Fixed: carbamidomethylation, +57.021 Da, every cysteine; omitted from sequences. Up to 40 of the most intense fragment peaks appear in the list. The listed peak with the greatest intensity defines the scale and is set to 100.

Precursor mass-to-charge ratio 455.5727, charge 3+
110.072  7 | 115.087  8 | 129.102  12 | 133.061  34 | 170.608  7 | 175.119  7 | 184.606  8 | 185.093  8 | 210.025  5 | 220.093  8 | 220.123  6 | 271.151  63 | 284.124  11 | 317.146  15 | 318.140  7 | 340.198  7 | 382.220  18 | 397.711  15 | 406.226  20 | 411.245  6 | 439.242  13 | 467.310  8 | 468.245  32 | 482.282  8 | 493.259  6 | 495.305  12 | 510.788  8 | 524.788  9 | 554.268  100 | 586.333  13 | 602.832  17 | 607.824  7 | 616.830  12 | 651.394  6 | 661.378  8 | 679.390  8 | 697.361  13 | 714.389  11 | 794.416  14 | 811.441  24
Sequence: RNPADPQRIPSN (confident)
Calculated monoisotopic mass: 1363.6957 Da
Error: +0.4 ppm
Intensity explained: 80%
Protein: EGF-containing fibulin-like extracellular matrix protein 1 (EFEMP1, Q12805)
Protein positions: 141-152
Observed mass: 1363.696 Da
Residues the ladder does not order: R1-N2
Peak assignments:
133.061 y1
184.606 b3(2+)
185.093 internal PS
220.093 y2
220.123 b4(2+)
271.151 b2
284.124 internal PAD
317.146 y3
382.220 internal PQR
397.711 y7-NH3(2+)
406.226 y7(2+)
411.245 a4
439.242 b4
468.245 b8(2+)
495.305 internal PQRI
524.788 b9(2+)
554.268 b5
586.333 y5
607.824 b11-H2O(2+)
616.830 b11(2+)
679.390 internal PQRIPS
697.361 y6-NH3
714.389 y6
794.416 y7-NH3
811.441 y7

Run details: This sample is of Homo sapiens origin. The sample: material: lung tissue; clinical group: adjacent non-malignant lung tissue; method: nanoLC-MS/MS, Q Exactive Plus, data-dependent, label-free. The fragments were produced by HCD.